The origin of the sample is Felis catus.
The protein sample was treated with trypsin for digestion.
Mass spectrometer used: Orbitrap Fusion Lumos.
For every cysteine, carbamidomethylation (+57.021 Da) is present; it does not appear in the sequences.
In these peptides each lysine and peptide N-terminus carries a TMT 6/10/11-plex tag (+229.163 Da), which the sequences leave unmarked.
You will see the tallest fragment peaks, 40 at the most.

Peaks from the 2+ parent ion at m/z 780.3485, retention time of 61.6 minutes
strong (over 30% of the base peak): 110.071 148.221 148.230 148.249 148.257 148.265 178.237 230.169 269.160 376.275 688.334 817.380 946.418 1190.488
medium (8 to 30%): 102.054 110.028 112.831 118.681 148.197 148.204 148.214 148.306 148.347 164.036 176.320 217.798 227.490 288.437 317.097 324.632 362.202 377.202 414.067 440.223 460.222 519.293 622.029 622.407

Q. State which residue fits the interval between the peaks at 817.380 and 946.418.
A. A residue mass of 129.043, that of glutamate (E), matches the observed gap of 129.038.

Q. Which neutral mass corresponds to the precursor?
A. 1558.682 Da. Working: subtract the proton mass 1.00728 from the m/z, then multiply by 2.

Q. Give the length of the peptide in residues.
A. 11 residues in total.

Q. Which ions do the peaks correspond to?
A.
  269.16 y2 +HL
  460.22 b2 +DD
  688.33 b4 +LD
  817.38 b5 +E
  946.42 b6 +E
  1190.49 b8 +ED
  102.05 immonium E
  110.07 immonium H
  230.17 whole tag

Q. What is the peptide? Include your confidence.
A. DDLDEEEDTHL [confident, 99%]

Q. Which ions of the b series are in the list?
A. b2, b4, b5, b6 and b8.

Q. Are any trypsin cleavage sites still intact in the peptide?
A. Zero missed sites.

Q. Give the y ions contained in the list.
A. y2.

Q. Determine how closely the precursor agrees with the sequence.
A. The computed m/z is 780.3492; the error is therefore -0.8 ppm.